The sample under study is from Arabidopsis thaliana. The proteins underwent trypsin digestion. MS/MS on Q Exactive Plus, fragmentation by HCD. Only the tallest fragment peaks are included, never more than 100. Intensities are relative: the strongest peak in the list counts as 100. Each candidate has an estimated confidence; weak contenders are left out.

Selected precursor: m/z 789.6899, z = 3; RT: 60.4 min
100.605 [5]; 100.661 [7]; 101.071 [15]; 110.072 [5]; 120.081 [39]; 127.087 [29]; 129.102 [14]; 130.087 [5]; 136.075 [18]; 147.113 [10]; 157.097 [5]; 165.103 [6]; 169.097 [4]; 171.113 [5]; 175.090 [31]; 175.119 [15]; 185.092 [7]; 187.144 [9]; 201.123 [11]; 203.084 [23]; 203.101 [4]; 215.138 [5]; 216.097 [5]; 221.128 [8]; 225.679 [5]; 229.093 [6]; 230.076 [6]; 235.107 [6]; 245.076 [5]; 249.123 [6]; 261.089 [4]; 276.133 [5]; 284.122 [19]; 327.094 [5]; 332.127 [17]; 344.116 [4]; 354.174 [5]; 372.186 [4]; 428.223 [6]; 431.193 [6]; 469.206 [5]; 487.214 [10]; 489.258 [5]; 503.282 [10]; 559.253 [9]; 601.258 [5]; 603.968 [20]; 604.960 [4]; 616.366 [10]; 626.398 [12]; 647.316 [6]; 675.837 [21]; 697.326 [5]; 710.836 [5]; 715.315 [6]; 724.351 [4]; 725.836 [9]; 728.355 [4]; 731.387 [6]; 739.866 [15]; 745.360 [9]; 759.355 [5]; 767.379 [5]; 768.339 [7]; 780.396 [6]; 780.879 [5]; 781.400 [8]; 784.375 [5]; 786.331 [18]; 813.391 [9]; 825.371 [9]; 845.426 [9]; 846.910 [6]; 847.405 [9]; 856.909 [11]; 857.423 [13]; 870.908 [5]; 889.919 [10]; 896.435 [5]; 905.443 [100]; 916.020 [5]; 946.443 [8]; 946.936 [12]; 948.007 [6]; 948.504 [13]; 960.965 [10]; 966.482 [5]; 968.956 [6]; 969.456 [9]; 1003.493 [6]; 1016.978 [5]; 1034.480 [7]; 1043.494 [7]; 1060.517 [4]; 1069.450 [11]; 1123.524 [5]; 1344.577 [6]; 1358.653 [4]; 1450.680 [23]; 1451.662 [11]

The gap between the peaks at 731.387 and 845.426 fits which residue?
Observed difference: 114.039. Matching residue: asparagine (N). Residue mass: 114.043.

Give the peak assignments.
129.102 y1-H2O, 130.087 y1-NH3, 136.075 imm Y, 147.113 y1, 175.090 a2, 203.084 b2, 332.127 b3, 431.193 b4, 503.282 y5, 616.366 y6, 725.836 y13++, 731.387 y7, 845.426 y8, 846.910 y14++, 847.405 y14++ 13C, 1123.524 y10, 1450.680 y13

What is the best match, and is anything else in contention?
AMEVDEK[GG]PTEDYNDIGGLEK (99%)

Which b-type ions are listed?
b2, b3 and b4.

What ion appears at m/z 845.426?
You are looking at y8 at m/z 845.426, which corresponds to the last 8 residues (NDIGGLEK), charge 1+.